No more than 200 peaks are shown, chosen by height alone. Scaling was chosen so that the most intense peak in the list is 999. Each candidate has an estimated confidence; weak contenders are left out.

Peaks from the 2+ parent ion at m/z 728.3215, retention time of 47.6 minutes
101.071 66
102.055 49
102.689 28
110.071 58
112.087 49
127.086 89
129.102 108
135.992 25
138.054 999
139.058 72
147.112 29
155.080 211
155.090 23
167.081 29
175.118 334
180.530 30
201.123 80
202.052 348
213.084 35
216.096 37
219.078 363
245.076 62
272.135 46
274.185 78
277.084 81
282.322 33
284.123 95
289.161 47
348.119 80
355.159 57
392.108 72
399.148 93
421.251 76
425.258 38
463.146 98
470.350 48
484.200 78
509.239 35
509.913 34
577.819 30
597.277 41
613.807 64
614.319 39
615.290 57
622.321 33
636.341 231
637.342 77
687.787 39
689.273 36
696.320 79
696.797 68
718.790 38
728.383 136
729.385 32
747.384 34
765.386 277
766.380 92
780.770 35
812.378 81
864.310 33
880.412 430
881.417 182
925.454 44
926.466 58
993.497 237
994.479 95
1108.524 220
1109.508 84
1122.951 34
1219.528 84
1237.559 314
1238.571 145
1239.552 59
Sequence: AM(+15.99)EDIDESQFVR
Estimated confidence: very strong
Formula: C60H94N16O24S
Precursor mass error: -4.3 ppm
Matched intensity: 50%
Cleavages seen: 9 of 11
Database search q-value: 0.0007
Source protein: Molybdopterin synthase catalytic subunit (NITMOv2_1438, A0A0K2GA93)
Residues: 112-123
Protein's organism: Nitrospira moscoviensis
What each peak is:
175.118	y1
274.185	y2
421.251	y3
636.341	y5
765.386	y6
880.412	y7
993.497	y8
1108.524	y9
1237.559	y10
219.078	b2
348.119	b3
463.146	b4
747.384	y6-H2O
155.080	b2-CH4SO
284.123	b3-CH4SO
399.148	b4-CH4SO
696.320	precursor-CH4SO^2
392.108	int M(+15.99)ED
101.071	imm. Q
102.055	imm. E
112.087	imm. R-NH3
637.342	y5 M+1
881.417	y7 M+1
1238.571	y10 M+1

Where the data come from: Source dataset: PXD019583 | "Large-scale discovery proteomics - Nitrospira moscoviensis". Source species: Nitrospira moscoviensis. Sample conditions: run type: fraction series; strain: M-1; genome: NZ_CP011801.1; material: cells; medium: NOB mineral salts medium with nitrite; setting: membrane bioreactor, steady state; extract: soluble protein fraction, high pH reversed-phase fractionated; fraction: high pH fraction 2. Enzyme: trypsin. Measured on Q Exactive.